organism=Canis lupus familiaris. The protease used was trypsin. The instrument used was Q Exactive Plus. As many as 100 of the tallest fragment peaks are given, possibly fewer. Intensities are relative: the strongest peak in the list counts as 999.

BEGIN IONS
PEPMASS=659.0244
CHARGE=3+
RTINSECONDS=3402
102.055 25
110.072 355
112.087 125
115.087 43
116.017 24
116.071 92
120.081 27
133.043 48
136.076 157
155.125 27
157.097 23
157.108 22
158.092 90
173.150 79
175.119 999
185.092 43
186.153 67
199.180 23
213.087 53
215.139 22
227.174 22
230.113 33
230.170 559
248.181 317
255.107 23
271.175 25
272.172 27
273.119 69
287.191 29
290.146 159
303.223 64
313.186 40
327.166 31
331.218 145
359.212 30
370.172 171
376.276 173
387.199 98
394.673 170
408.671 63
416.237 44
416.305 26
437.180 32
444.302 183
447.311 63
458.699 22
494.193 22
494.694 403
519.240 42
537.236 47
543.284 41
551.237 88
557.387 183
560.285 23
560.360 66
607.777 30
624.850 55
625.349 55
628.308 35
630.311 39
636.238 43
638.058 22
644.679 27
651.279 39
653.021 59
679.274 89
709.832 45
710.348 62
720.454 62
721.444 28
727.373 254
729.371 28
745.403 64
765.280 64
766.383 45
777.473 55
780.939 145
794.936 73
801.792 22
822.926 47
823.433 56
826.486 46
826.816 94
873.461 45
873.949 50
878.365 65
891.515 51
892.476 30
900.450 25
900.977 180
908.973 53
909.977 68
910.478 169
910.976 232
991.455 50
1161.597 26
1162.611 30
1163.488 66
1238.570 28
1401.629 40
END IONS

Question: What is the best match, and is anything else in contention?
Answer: [TMT6plex]-TLIYGNSNRPSGVPDR - confident

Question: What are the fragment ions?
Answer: imm. R-NH3 (112.087), imm. Y (136.076), GV internal (157.097), y1-H2O (157.108), y1-NH3 (158.092), y1 (175.119), PS internal (185.092), LI-CO internal (199.180), PD internal (213.087), LI internal (227.174), tag ion (230.170), y2-NH3 (273.119), y2 (290.146), a1 (303.223), b1 (331.218), y3-NH3 (370.172), y3 (387.199), a2 (416.305), b2 (444.302), y5 (543.284), b3 (557.387), b9++ (624.850), b9++ 13C (625.349), y12++ (628.308), precursor-H2O+++ (653.021), y7-NH3 (710.348), b4 (720.454), y7 (727.373), b12++ (745.403), y14++ (766.383), b5 (777.473), b13++ (794.936), y15++ (822.926), y15++ 13C (823.433), b6 (891.515), b15++ (900.977)